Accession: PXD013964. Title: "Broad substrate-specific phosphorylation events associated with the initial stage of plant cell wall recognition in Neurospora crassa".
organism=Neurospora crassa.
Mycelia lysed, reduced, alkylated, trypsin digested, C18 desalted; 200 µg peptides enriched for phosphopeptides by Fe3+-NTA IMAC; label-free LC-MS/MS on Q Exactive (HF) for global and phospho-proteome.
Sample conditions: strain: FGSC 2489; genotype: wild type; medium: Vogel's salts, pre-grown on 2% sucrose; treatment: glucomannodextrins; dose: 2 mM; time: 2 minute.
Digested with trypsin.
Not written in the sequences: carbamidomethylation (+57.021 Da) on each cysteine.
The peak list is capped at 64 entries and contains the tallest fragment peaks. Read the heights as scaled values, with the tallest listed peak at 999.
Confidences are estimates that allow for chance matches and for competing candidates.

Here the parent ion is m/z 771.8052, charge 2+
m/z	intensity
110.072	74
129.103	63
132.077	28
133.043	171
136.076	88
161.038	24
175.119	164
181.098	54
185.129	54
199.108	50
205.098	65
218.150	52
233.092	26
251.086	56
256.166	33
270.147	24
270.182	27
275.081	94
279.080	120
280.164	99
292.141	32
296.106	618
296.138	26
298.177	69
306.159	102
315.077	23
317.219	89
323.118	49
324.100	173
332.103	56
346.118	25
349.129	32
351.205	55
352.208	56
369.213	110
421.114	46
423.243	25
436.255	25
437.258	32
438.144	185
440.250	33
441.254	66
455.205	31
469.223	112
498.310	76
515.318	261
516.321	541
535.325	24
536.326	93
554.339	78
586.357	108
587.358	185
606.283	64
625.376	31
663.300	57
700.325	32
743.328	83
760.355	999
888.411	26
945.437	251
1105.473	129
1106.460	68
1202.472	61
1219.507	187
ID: CYNCGQPGHYMR (99%)
Precursor mass error: -0.2 ppm
Intensity explained: 56%
Bond coverage: 10 of 11
Source protein: Zinc knuckle domain-containing protein (NCU05800, V5ILT0)
Location: 80-91
Ions assigned:
- immonium H, 110.07
- a(1), 133.04
- immonium Y, 136.08
- y(1), 175.12
- int NC, 275.08
- int PGH, 292.14
- a(2), 296.11
- y(2), 306.16
- b(2), 324.10
- int NCG, 332.10
- int CGQ, 346.12
- b(3)-NH3, 421.11
- b(3), 438.14
- int PGHY, 455.21
- y(3), 469.22
- y(4), 606.28
- y(5), 663.30
- y(6)-NH3, 743.33
- y(6), 760.36
- y(7), 888.41
- y(8), 945.44
- y(9), 1105.47
- y(10)-NH3, 1202.47
- y(10), 1219.51